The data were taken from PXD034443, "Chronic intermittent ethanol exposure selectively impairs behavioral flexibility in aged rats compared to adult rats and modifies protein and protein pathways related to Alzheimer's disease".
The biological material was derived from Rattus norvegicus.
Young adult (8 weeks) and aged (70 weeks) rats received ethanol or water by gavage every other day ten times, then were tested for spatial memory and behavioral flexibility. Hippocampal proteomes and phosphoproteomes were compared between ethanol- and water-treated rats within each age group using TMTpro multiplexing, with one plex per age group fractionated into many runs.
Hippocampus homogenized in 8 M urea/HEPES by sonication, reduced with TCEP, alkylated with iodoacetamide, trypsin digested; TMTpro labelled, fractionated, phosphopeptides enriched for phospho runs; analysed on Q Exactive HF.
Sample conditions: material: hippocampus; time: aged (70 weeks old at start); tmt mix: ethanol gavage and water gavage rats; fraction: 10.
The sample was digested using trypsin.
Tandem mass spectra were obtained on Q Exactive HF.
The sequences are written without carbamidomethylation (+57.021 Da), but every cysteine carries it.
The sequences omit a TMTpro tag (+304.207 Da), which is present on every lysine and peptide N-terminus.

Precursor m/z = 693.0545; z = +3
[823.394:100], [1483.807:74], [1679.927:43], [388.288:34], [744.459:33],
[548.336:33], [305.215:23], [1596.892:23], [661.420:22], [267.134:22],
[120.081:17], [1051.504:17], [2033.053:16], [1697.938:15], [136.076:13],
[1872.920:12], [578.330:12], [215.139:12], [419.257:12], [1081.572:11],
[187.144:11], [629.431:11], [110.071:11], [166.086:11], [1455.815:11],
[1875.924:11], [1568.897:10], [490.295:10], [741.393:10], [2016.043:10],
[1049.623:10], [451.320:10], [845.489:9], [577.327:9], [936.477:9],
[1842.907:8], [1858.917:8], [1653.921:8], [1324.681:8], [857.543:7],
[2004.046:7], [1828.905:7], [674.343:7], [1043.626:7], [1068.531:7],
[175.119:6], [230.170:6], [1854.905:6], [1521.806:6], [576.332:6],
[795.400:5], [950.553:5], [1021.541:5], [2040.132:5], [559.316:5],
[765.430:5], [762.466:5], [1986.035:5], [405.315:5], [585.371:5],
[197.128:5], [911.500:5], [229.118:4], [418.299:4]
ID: NASDMIDKLTLTF
Confidence: 99%
Formula: C80[13C]14H155N17[15N]4O28S
Explained intensity: 59%
Observed mass: 2076.142 Da
Termini: one end was not made by the enzyme
Order taken from the database: D4-M5
Fragment annotation:
120.081: imm F
166.086: y1
187.144: int LT-CO
197.128: int LT-H2O
215.139: int LT
229.118: int ID
267.134: y2
305.215: whole tag
419.257: b1
490.295: b2
548.336: int DK
559.316: b3-H2O
577.327: b3
661.420: int IDK
674.343: b4-H2O
762.466: int DKLT
795.400: a5
823.394: b5
936.477: b6
1051.504: b7
1455.815: a8
1483.807: b8
1568.897: a9
1596.892: b9
1679.927: b10-H2O
1697.938: b10